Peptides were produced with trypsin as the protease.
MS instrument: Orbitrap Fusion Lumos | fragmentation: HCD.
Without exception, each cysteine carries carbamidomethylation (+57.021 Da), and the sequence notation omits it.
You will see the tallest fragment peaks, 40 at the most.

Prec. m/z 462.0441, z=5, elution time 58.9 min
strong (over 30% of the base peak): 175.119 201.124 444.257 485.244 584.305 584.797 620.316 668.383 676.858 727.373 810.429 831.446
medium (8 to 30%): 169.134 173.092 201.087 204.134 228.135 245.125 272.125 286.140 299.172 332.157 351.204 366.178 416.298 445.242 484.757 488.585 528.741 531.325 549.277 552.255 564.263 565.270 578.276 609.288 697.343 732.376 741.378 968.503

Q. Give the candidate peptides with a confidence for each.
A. VQAVDAVAAELAAEHYHDIKR
Estimated confidence: 99%

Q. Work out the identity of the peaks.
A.
173.092,internal-AE-CO
175.119,y1+
201.087,internal-AE
228.135,b2+
272.125,internal-AAE
286.140,internal-AVD
299.172,b3+
366.178,internal-HDI
416.298,y3+
484.757,y7++
531.325,y4+
549.277,y8++
584.305,b6+
584.797,y9++
620.316,y10++
668.383,y5+
676.858,y11++
732.376,y12-H2O++
741.378,y12++
831.446,y6+
968.503,y7+